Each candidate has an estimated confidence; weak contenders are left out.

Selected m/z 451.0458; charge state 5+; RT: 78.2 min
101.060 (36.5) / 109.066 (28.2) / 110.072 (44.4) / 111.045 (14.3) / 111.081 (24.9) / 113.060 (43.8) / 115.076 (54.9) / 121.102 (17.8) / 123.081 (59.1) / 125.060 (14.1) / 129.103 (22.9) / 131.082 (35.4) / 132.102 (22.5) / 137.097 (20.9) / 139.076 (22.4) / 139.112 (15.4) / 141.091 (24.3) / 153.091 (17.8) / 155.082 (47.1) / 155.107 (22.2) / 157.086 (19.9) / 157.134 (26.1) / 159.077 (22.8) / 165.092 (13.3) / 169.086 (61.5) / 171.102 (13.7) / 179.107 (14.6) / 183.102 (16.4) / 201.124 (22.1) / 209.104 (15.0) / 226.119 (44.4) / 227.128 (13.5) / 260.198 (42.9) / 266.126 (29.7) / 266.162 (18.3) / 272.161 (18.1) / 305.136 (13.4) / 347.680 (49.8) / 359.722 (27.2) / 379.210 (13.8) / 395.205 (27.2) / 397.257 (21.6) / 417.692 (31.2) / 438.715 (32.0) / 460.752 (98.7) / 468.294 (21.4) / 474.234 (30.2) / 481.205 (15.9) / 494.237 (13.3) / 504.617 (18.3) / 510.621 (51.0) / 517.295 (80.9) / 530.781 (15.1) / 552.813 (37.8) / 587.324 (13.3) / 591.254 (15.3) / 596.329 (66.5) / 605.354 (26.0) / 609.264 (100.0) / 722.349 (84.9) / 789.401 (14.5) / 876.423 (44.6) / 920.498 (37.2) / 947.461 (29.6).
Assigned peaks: y1+ = 132.102, y2+ = 260.198, y3+ = 397.257, y4+ = 468.294, y5+ = 605.354, y6++ = 359.722, y8+ = 920.498, y8++ = 460.752, y9++ = 517.295, y10++ = 552.813, y11++ = 596.329, y15+++ = 510.621, b3+ = 266.126, b4+ = 379.210, b5+ = 494.237, b6+ = 609.264, b6++ = 305.136, b7+ = 722.349, b9+ = 876.423, b9++ = 438.715, b10+ = 947.461, b10++ = 474.234, b11++ = 530.781, y11-H2O++ = 587.324, b6-H2O+ = 591.254, internal SA-CO = 131.082, internal PG = 155.082, internal SA = 159.077, internal LS = 201.124, internal HA = 209.104, internal PGA = 226.119, internal HK = 266.162, internal ALS = 272.161, internal HLDD = 481.205, immonium H = 110.072
Best candidate: AGHLDDLPGALSALSDLHAHKL
ID confidence: almost certain
Mods: none; Molecular formula: C99H159N29O31; Calculated monoisotopic mass: 2250.1757 Da; Error: +7.5 ppm; Share of listed intensity explained: 62%; Bond coverage: 17 of 21; Neutral mass: 2250.193 Da; Order not shown by the fragments: A1-H3, P8-G9, S15-D16

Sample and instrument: Sample: Mus musculus. The sample: material: brain; strain: C57BL/KS; genotype: Lepr db/+; health: lean control; time: age 15 weeks. Was there a digestion step? No, the peptides were measured without protease treatment. Precursors were fragmented using HCD.